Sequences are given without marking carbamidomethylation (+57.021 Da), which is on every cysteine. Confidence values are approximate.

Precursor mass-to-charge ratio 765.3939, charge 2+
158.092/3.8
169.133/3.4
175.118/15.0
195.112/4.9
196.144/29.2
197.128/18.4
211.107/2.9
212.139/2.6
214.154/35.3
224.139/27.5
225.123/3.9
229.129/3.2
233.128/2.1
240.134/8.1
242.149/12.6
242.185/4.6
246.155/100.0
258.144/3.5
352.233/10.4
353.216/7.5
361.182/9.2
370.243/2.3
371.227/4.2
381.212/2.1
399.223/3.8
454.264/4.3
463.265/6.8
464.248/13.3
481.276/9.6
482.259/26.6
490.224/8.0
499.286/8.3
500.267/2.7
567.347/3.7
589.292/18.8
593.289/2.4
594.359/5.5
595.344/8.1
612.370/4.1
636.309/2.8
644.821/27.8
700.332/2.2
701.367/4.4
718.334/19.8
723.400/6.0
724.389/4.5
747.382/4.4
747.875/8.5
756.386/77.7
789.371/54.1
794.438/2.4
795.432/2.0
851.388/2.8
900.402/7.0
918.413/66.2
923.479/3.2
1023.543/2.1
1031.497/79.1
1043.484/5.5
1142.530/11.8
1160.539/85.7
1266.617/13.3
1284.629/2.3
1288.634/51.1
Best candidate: QLKELEAEVEDAR
Probability: 0.99
Modifications: none | Precursor error: -0.0 ppm | Backbone bonds with an ion: 12 of 12 | From protein: Non-muscle myosin II heavy chain (Q8SWQ7) | Location: 1598-1610 | Neutral mass: 1528.773 Da | Residues whose order the peaks leave open: none
Ion assignments: 158.092 = y1-NH3, 175.118 = y1, 214.154 = a2, 224.139 = b2-H2O, 225.123 = b2-NH3, 229.129 = y2-NH3, 240.134 = KE-H2O internal, 242.149 = b2, 242.185 = LK internal, 246.155 = y2, 258.144 = KE internal, 352.233 = b3-H2O, 353.216 = b3-NH3, 361.182 = y3, 370.243 = b3, 371.227 = LKE internal, 481.276 = b4-H2O, 482.259 = b4-NH3, 490.224 = y4, 499.286 = b4, 500.267 = KELE internal, 589.292 = y5, 594.359 = b5-H2O, 595.344 = b5-NH3, 612.370 = b5, 636.309 = y11-NH3(2+), 644.821 = y11(2+), 701.367 = y12(2+), 718.334 = y6, 723.400 = b6-H2O, 724.389 = b6-NH3, 756.386 = prec-H2O(2+), 789.371 = y7, 794.438 = b7-H2O, 900.402 = y8-H2O, 918.413 = y8, 923.479 = b8-H2O, 1031.497 = y9, 1142.530 = y10-H2O, 1160.539 = y10, 1266.617 = b11-H2O, 1284.629 = b11, 1288.634 = y11

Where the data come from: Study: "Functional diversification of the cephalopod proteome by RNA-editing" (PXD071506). The study covers Homo sapiens and Doryteuthis pealeii. Enzymatic digestion was performed using trypsin. Run on Orbitrap Exploris 480, fragmented with HCD.